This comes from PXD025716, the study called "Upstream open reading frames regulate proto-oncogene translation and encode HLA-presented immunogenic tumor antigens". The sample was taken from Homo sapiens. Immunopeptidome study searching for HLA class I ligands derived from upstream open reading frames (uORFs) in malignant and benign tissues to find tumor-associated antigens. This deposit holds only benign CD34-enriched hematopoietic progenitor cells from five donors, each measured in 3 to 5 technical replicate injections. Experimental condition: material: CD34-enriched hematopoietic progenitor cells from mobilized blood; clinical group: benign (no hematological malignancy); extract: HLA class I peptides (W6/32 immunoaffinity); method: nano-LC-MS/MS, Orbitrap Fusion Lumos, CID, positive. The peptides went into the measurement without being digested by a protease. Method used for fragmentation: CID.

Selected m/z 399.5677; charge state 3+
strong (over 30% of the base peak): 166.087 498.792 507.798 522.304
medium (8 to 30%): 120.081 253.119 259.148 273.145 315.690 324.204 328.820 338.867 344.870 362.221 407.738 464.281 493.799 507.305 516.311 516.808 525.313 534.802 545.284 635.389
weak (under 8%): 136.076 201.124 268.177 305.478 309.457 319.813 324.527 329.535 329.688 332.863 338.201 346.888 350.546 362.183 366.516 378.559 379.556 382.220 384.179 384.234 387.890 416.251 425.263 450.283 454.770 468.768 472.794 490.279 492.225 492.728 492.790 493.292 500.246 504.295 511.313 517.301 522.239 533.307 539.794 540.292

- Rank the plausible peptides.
  KRNYIRLSF
Probability correct: 99%

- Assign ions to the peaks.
  507.798  b8-NH3++
522.304  y4+
166.087  y1+
407.738  b6-NH3++
545.284  b4-NH3+
120.081  immonium F
507.305  b8-H2O++
534.802  y8++
516.808  b8++ 13C
464.281  b7-NH3++
516.311  b8++
635.389  y5+
273.145  b4-NH3++
253.119  y2+
268.177  b2-NH3+
382.220  b3-NH3+
329.688  b5-NH3++
416.251  b6++
136.076  immonium Y
338.201  b5++
504.295  y4-H2O+
201.124  internal LS
472.794  b7++

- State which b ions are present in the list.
  b5, b6, b7 and b8.

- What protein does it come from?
  DNA polymerase epsilon catalytic subunit A (POLE, Q07864), residues 149 to 157.

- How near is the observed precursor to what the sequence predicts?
  That is an error of -1.1 ppm, since the calculated m/z is 399.5681.